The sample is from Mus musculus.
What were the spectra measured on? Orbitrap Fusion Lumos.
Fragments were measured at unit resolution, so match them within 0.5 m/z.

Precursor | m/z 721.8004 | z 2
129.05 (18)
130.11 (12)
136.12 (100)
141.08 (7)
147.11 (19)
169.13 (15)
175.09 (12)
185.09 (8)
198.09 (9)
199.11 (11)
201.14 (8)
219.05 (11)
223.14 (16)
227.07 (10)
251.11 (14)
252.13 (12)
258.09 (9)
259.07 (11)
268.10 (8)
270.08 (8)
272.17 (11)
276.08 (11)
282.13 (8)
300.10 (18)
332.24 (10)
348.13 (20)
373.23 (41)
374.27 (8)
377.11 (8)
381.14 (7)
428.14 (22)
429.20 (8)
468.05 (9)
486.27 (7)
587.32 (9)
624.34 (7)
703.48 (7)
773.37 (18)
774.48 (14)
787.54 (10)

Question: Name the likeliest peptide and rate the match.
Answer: S(+79.97)DDEESLTLPEK
Reliability: 95%

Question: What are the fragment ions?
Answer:
| m/z | ion |
|---|---|
| 147.11 | y1 |
| 276.08 | y2 |
| 373.23 | y3 |
| 486.27 | y4 |
| 587.32 | y5 |
| 787.54 | y7 |
| 129.05 | y1-H2O |
| 258.09 | y2-H2O |
| 259.07 | y2-NH3 |
| 185.09 | b2-H3PO4 |
| 300.10 | b3-H3PO4 |
| 381.14 | b3-NH3 |
| 374.27 | y3 isotope |

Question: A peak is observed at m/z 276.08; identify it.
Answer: Assignment for m/z 276.08: y2, i.e. the last 2 residues (EK), charge 1+.

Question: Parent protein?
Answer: Nuclear factor NF-kappa-B p105 subunit (Nfkb1, P25799), residues 447 to 458.

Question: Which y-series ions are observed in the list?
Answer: y1, y2, y3, y4, y5 and y7.